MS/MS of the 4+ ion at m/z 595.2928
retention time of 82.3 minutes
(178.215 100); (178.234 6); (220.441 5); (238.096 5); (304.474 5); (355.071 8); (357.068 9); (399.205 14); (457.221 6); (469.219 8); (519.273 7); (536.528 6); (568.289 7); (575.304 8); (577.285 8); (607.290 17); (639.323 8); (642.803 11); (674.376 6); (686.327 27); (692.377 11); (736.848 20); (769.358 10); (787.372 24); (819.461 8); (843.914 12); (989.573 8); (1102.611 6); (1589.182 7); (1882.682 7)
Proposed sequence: THMVVANTMEDFQK[GG]ILDSGK
How sure: 0.55
Next best: something else, probability 0.45
Precursor neutral mass: 2377.142 Da
Peak annotations:
- 469.219: b4
- 519.273: y5
- 568.289: b5
- 639.323: b6

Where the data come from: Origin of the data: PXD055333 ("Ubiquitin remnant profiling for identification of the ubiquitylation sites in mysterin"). This one is from Homo sapiens. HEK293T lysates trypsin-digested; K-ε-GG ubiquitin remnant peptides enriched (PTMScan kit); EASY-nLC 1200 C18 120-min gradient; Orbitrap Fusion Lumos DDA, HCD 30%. The sample: strain: HEK293T; material: cells; genotype: mysterin wild type overexpression; extract: K-ε-GG ubiquitin remnant peptide enrichment. Proteins were digested with trypsin. Spectra were recorded on Orbitrap Fusion Lumos using HCD fragmentation.